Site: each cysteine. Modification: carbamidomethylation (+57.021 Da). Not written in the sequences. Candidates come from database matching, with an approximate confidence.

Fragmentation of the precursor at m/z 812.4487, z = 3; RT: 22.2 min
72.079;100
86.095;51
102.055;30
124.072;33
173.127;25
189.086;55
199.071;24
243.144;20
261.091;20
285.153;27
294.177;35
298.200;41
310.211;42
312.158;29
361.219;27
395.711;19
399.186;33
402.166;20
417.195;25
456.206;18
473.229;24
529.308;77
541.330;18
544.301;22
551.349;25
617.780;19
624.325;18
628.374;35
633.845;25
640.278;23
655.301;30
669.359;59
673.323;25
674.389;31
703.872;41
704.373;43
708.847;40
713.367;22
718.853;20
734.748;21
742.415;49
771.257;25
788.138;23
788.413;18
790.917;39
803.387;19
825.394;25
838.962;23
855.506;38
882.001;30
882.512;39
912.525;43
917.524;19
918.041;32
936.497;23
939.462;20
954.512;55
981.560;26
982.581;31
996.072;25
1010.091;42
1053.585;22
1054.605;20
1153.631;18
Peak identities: 72.079 [V immonium], 86.095 [L/I immonium], 102.055 [a1], 189.086 [a2], 199.071 [b2-H2O], 285.153 [int(GLN)], 310.211 [int(PLV)], 312.158 [b3-H2O], 361.219 [y3], 399.186 [b4-H2O], 417.195 [b4], 456.206 [b5-H2O], 529.308 [y5], 628.374 [y6], 633.845 [b13^2], 655.301 [b7-H2O], 669.359 [b14^2], 673.323 [b7], 703.872 [b15-H2O^2], 704.373 [b15-NH3^2], 742.415 [y7], 790.917 [b17^2], 838.962 [b18-NH3^2], 855.506 [y8], 882.001 [y18^2], 912.525 [y9], 917.524 [y19^2], 939.462 [b10-H2O], 981.560 [y20^2], 1010.091 [y21^2], 1053.585 [y22^2], 1153.631 [y24^2]
Candidates, best first:
1. ESLSGQAAGRPLVASVGLNVPASVR | 0.99
Precursor mass error: -2.0 ppm; Share of listed intensity explained: 58%; Bond coverage: 14 of 24; Protein match: Cytochrome b-c1 complex subunit Rieske, mitochondrial (UQCRFS1, F6QGE9); Observed mass: 2434.324 Da; Order not shown by the fragments: S2-L3, A8-V13, S15-V16, P21-A22, S23-R25

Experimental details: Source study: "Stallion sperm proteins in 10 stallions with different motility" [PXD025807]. In terms of species, the sample is from Equus caballus. Sample conditions: material: spermatozoa; method: reversed-phase UHPLC, positive ESI, Q-TOF, auto MS/MS, label-free. The sample was digested using trypsin. The experiment used CID for fragmentation.